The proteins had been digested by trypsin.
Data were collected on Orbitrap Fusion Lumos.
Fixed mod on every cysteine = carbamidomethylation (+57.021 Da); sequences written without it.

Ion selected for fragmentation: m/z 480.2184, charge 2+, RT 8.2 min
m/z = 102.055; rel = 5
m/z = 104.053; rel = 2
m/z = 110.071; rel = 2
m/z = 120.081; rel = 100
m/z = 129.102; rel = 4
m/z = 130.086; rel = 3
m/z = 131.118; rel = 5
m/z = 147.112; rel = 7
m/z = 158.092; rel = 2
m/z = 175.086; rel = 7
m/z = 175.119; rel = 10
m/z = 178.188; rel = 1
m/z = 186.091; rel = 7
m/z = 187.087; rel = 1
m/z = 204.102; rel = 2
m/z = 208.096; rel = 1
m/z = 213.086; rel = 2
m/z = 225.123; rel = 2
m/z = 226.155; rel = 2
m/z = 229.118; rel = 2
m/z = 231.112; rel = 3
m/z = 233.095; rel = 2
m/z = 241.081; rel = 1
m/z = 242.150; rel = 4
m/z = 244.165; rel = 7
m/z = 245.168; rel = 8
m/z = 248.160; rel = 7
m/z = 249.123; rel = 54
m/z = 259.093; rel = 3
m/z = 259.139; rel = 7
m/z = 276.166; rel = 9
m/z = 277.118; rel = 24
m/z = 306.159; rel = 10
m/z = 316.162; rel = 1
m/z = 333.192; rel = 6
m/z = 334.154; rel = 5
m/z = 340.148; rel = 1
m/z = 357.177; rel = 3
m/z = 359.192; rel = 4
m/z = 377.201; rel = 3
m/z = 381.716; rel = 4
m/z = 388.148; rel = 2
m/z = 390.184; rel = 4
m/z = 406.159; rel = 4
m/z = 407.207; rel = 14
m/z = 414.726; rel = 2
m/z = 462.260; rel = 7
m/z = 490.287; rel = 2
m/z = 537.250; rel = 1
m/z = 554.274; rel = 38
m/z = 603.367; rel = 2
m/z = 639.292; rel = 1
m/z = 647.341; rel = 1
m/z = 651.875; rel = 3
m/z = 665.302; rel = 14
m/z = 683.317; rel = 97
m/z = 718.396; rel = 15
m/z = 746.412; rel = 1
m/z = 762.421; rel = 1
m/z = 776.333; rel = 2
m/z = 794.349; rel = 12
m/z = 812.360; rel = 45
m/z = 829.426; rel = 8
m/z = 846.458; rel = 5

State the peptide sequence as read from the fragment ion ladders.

The precursor at m/z 480.2184 with charge 2+ has a neutral mass of 958.422 Da.

y-ion series, C-terminus onward, starting at 19.018 (water plus a proton):
y1 175.119: +156.101 = R
y2 276.166: +101.047 = T
y3 407.207: +131.041 = M
y4 554.274: +147.067 = F
y5 683.317: +129.043 = E
y6 812.360: +129.043 = E
Between the last y ion and the whole peptide (MH+): 147.07 = F

b ladder as read from the N-terminus, with a proton (1.007) as the base:
b2 277.118: +276.111 = a gap, perhaps E + F
b3 406.159: +129.041 = E

Peptide: FEEFMTR | calculated mass: 958.422 Da.

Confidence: very high
Interpreted peaks: y1 +R = 175.119, y2 +T = 276.166, y3 +M = 407.207, y4 +F = 554.274, y5 +E = 683.317, y6 +E = 812.360, b2 +FE = 277.118, b3 +E = 406.159, y1-17 = 158.092, y2-17 = 259.139, y3-17 = 390.184, y4-17 = 537.250, y5-18 = 665.302, y6-18 = 794.349, b3-18 = 388.148, a2 = 249.123, internal-MT = 233.095, internal-EE-18 = 241.081, internal-EE = 259.093, imm(E) = 102.055, imm(M) = 104.053, imm(F) = 120.081